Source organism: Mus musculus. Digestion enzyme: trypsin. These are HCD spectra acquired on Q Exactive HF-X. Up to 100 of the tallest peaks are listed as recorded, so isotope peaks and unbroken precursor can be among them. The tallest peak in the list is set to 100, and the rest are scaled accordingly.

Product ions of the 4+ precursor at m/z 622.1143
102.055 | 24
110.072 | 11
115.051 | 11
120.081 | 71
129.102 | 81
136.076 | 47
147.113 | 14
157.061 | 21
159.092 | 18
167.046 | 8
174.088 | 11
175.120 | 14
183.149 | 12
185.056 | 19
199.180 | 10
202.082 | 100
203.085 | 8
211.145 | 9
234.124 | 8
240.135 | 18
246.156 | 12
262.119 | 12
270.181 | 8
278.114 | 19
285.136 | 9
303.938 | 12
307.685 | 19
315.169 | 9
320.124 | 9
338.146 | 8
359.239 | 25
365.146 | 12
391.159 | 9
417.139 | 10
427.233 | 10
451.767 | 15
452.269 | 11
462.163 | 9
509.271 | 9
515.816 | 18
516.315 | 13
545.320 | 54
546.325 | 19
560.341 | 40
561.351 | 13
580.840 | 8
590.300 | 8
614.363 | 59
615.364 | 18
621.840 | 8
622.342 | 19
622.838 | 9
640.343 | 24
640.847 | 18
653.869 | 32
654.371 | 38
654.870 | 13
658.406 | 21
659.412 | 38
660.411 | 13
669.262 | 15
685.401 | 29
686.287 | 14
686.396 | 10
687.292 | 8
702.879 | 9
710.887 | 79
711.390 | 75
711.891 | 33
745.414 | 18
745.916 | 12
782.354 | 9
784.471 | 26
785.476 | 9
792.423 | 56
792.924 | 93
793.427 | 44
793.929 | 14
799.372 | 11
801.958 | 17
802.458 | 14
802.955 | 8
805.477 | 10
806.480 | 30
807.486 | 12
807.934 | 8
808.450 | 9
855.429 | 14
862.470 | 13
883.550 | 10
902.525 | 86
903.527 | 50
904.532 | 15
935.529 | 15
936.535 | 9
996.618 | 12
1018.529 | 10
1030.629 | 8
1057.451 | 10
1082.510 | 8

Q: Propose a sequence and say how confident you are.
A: {"EHALASLGKPFQPLLVVAPTQLR": "very high, 99%"}

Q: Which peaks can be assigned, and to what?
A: 102.055 is a1+, 110.072 is imm H, 120.081 is imm F, 175.120 is y1+, 270.181 is int VVA, 307.685 is y5++, 338.146 is b3+, 427.233 is b12+++, 614.363 is y5+, 615.364 is y5+ isotope, 640.343 is b12++, 640.847 is b12++ isotope, 685.401 is y6+, 745.414 is b14++, 745.916 is b14++ isotope, 784.471 is y7+, 785.476 is y7+ isotope, 801.958 is b15++, 802.458 is b15++ isotope, 802.955 is b15++ 2nd isotope, 996.618 is y9+
Likely also present: QYHQEIEEFVSNLVK (3+, m/z 621.65): 147.113 is y1+, 560.341 is y5+, 659.412 is y6+, 686.287 is b5+, 799.372 is b6+, 806.480 is y7+